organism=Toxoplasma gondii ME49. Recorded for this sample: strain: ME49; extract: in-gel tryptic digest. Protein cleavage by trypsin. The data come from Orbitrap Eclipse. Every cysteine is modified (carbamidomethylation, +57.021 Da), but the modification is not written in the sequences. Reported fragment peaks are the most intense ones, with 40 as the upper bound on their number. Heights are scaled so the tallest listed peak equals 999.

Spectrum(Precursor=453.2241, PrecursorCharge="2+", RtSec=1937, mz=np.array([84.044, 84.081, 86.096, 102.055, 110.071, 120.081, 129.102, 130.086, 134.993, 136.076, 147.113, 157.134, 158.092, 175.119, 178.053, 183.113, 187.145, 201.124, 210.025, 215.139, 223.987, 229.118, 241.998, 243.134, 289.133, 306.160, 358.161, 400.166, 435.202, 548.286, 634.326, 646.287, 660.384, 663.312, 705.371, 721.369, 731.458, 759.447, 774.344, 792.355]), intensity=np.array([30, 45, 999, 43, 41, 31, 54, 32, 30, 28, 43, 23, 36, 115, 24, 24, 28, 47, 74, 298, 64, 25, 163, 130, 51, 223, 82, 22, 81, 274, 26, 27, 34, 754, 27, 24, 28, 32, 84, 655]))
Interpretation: IEDIEMR 0.99
Modifications: none | Molecular formula: C37H64N10O14S | Calculated mass: 904.4324 Da | Precursor error: +1.4 ppm | Backbone bonds with an ion: 6 of 6 | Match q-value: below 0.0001 | From protein: Splicing factor SF2 (SF2, S8FCU4) | Location: 46-52 | Species: Toxoplasma gondii | Order taken from the database: none
Fragment ions: 86.096 (imm(L/I)) | 663.312 (y5) | 792.355 (y6) | 215.139 (a2) | 548.286 (y4) | 306.160 (y2) | 243.134 (b2) | 175.119 (y1) | 774.344 (y6-H2O) | 358.161 (b3) | 435.202 (y3) | 289.133 (y2-NH3) | 201.124 (DI-CO internal) | 102.055 (imm(E)) | 158.092 (y1-NH3) | 84.044 (imm(E-H2O)) | 646.287 (y5-NH3) | 229.118 (DI internal)